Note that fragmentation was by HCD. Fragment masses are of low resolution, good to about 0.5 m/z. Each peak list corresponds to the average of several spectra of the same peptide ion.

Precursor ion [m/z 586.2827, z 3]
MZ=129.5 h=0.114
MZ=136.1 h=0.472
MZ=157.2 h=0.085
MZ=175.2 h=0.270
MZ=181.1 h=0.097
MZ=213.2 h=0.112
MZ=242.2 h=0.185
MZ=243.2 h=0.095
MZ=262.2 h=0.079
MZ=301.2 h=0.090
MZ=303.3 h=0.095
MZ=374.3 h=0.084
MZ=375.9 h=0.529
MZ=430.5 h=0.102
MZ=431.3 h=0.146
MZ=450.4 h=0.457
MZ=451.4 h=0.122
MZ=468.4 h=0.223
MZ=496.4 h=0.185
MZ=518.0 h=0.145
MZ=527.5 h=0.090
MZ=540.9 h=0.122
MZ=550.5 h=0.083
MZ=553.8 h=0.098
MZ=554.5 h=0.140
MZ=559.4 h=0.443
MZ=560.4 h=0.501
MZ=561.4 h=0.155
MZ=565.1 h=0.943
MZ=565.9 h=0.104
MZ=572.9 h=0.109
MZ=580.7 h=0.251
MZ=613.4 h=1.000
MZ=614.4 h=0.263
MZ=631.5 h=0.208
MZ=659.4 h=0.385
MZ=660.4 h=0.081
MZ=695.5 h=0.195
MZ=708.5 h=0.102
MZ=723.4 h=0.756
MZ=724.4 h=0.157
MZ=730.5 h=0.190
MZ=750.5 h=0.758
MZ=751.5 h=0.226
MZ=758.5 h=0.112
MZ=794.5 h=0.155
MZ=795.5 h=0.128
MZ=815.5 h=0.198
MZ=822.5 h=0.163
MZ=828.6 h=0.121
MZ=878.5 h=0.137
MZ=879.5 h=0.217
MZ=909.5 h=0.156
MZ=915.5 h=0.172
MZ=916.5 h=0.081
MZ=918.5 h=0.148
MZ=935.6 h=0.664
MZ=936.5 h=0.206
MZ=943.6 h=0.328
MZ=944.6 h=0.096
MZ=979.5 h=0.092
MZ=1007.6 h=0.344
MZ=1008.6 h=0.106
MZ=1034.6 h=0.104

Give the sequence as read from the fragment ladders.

Precursor m/z = 586.2827, charge = 3+, neutral mass = 1755.826 Da.

y-ion series, C-terminus onward, starting at 19.018 (water plus a proton):
y1 175.2: +156.2 = R
y2 303.3: +128.1 = K/Q
y3 450.4: +147.1 = F
y4 613.4: +163.0 = Y
y5 750.5: +137.1 = H
y6 878.5: +128.0 = K/Q
y7 935.6: +57.1 = G
y8 1034.6: +99.0 = V
Step from the last y ion to MH+: 722.2 = an unresolved gap

Here is the b series, read from the N-terminus and starting from a proton (1.007):
b(n) 560.4: +559.4 = an unresolved gap
b(n) 723.4: +163.0 = Y
b(n) 822.5: +99.1 = V
b(n) 879.5: +57.0 = G
b(n) 1007.6: +128.1 = K/Q

So far the sequence reads {559.4}YVG(K/Q)HYF(K/Q)R, with masses in place of the unread parts.

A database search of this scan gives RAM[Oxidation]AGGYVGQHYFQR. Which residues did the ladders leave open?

The gap of 559.4 is RAM[Oxidation]AGG, calculated 559.254.
Its calculated mass is 1755.826 Da, and the precursor gives 1755.826.

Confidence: 99%
Fragment annotation: 136.1 = immonium Y; 157.2 = y1-H2O; 175.2 = y1; 303.3 = y2; 375.9 = y5^2+; 450.4 = y3; 451.4 = y3 iso1; 468.4 = y7^2+; 518.0 = y8^2+; 560.4 = b6; 561.4 = b6 iso1; 572.9 = b11^2+; 580.7 = prec-H2O^3+; 613.4 = y4; 614.4 = y4 iso1; 723.4 = b7; 724.4 = b7 iso1; 750.5 = y5; 751.5 = y5 iso1; 822.5 = b8; 878.5 = y6; 879.5 = b9; 918.5 = y7-NH3; 935.6 = y7; 936.5 = y7 iso1; 1007.6 = b10; 1008.6 = b10 iso1; 1034.6 = y8